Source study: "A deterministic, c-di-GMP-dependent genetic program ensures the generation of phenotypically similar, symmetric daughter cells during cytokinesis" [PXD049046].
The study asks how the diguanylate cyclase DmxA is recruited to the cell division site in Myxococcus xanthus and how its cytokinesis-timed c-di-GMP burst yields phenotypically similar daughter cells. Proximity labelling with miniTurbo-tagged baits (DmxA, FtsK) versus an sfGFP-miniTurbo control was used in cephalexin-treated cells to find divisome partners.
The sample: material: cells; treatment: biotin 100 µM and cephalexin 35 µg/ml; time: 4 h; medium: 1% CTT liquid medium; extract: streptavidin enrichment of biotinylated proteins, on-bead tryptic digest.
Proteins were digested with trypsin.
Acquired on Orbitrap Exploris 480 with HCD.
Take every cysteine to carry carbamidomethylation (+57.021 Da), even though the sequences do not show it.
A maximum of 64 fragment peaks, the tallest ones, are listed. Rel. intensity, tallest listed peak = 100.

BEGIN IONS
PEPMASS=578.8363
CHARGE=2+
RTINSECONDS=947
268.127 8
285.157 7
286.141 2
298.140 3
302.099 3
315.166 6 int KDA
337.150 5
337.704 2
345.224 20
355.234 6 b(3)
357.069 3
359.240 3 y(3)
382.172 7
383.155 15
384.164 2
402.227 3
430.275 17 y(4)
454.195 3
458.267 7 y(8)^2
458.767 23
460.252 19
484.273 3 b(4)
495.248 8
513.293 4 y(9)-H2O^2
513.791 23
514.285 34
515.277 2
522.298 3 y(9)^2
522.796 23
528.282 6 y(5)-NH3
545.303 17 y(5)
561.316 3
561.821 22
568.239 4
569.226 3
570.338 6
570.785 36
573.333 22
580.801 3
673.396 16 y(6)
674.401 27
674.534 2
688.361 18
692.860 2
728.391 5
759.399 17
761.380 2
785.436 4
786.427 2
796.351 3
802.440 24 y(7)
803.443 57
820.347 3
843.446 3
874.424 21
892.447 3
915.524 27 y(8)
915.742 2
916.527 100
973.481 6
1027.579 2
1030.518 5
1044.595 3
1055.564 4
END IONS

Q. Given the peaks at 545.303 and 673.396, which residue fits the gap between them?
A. The interval measures 128.093 and matches lysine (K), residue mass 128.095.

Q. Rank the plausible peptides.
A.
* LQIEKDALAR, confident, 99%

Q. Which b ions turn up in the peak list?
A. b3 and b4.

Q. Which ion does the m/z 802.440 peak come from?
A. m/z 802.440 corresponds to y(7), i.e. the last 7 residues (EKDALAR), charge 1+.

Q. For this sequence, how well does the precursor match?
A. Calculated m/z: 578.8379; error: -2.7 ppm.